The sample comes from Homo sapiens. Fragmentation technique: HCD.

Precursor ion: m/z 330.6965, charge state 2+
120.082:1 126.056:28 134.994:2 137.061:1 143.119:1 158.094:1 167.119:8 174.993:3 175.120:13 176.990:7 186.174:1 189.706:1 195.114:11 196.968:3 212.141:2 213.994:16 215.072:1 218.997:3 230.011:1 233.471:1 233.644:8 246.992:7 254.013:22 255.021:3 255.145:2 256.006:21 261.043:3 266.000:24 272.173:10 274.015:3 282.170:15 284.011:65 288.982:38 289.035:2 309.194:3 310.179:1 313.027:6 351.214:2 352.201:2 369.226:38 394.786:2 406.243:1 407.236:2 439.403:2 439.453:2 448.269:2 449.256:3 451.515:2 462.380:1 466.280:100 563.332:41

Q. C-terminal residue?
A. Arginine [R].

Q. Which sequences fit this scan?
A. PPPPPR, 0.99

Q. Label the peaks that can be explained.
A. 466.28 [y4], 563.33 [y5], 369.23 [y3], 282.17 [y5++], 175.12 [y1], 195.11 [b2], 272.17 [y2], 233.64 [y4++], 167.12 [a2], 449.26 [y4-NH3], 255.15 [y2-NH3], 448.27 [y4-H2O], 352.20 [y3-NH3], 351.21 [y3-H2O], 158.09 [y1-NH3]

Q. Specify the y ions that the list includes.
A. y1, y2, y3, y4 and y5.

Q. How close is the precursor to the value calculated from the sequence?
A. Calculated m/z 330.6950 implies an error of +4.5 ppm.

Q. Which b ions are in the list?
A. b2.